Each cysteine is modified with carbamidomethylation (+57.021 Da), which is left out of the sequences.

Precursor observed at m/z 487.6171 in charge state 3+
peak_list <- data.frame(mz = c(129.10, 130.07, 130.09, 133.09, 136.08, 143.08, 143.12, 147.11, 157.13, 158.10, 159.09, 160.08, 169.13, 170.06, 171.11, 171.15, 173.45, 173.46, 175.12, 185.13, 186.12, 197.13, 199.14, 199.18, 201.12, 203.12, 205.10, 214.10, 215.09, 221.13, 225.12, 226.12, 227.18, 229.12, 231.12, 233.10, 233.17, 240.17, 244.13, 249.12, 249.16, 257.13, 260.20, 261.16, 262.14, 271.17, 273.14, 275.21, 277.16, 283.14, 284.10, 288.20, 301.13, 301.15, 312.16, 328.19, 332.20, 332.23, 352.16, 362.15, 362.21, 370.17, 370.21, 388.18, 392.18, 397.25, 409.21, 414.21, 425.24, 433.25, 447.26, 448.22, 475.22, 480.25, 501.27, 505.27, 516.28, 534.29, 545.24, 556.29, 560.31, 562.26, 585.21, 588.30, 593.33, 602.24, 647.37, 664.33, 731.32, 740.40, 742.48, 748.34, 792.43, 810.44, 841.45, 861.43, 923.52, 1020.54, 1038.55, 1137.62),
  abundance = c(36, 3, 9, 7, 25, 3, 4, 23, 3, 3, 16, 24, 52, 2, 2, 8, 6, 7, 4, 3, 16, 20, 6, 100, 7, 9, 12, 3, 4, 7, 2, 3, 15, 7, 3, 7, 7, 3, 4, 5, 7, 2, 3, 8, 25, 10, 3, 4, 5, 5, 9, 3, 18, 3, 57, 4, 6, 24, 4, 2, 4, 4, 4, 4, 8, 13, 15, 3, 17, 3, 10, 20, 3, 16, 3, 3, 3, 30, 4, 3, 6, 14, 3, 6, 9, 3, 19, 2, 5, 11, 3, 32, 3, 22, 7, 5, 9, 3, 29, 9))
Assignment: LLPVDIYLSDGKK, confident, 99%
PTMs: none
Formula: C68H113N15O20
Monoisotopic mass: 1459.8286 Da
Mass error: +0.6 ppm
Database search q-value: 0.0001
Protein's organism: Fusobacterium nucleatum
Stretches of unproven order: none
Ion assignments:
| m/z | ion |
|---|---|
| 129.10 | y1-H2O+ |
| 130.09 | y1-NH3+ |
| 136.08 | imm(Y) |
| 147.11 | y1+ |
| 199.18 | a2+ |
| 227.18 | b2+ |
| 275.21 | y2+ |
| 301.15 | int(DGK) |
| 312.16 | int(PVD) |
| 328.19 | int(VDI) |
| 332.23 | y3+ |
| 388.18 | int(SDGK) |
| 392.18 | int(DIY) |
| 425.24 | int(LPVD) |
| 447.26 | y4+ |
| 505.27 | int(DIYL) |
| 516.28 | y5-H2O+ |
| 534.29 | y5+ |
| 560.31 | y10-H2O++ |
| 588.30 | int(PVDIY) |
| 647.37 | y6+ |
| 792.43 | y7-H2O+ |
| 810.44 | y7+ |
| 923.52 | y8+ |
| 1020.54 | y9-H2O+ |
| 1038.55 | y9+ |
| 1137.62 | y10+ |
Further peaks fit a co-eluting peptide: MTFLAFDK (2+, m/z 486.75): b2+ 233.10, y2+ 262.14, y3+ 409.21, y4+ 480.25, y5+ 593.33, y6+ 740.40, y7+ 841.45

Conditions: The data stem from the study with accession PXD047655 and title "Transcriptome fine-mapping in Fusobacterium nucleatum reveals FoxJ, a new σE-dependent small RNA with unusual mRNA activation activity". Species of origin: Fusobacterium nucleatum subsp. nucleatum ATCC 23726. Experimental condition: strain: ATCC 23726; material: cells; genome: NZ_CP028109.1. Digestion of the proteins employed trypsin. The peptide ions were fragmented by HCD; the mass spectrometer was Orbitrap Fusion.